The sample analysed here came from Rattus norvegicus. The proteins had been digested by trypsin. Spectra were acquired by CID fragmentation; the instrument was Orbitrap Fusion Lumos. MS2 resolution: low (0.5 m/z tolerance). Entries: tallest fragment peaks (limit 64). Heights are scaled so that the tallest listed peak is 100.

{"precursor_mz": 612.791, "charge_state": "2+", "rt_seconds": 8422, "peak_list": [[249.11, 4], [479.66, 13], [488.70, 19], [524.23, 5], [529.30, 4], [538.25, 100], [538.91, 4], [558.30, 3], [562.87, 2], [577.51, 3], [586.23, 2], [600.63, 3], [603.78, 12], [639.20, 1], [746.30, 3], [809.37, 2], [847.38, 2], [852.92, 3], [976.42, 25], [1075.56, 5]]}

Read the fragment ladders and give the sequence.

The precursor's neutral mass is 1223.567 Da, given m/z 612.791 and charge 2+.

b ions: N-terminus first, starting mass one proton (1.007):
b? 586.23: +585.22 = a stretch of undetermined residues
b? 746.30: +160.07 = C(+57.02)
b? 847.38: +101.08 = T
b? 976.42: +129.04 = E
b? 1075.56: +99.14 = V
Between the last b ion and the whole peptide (MH+ - H2O): 131.00 = M

Result: <gap 585.22>C(cam)TEVM, incomplete where a mass is shown.

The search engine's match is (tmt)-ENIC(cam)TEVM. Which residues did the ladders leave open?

585.22: (tmt)-ENI, 585.333 by calculation
The whole peptide comes to 1223.573 Da, against 1223.567 measured.

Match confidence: 99%
Fragment assignments: 249.11 [y2], 558.30 [a3], 586.23 [b3], 603.78 [parent-H2O^2], 639.20 [y5], 746.30 [b4], 847.38 [b5], 976.42 [b6], 1075.56 [b7]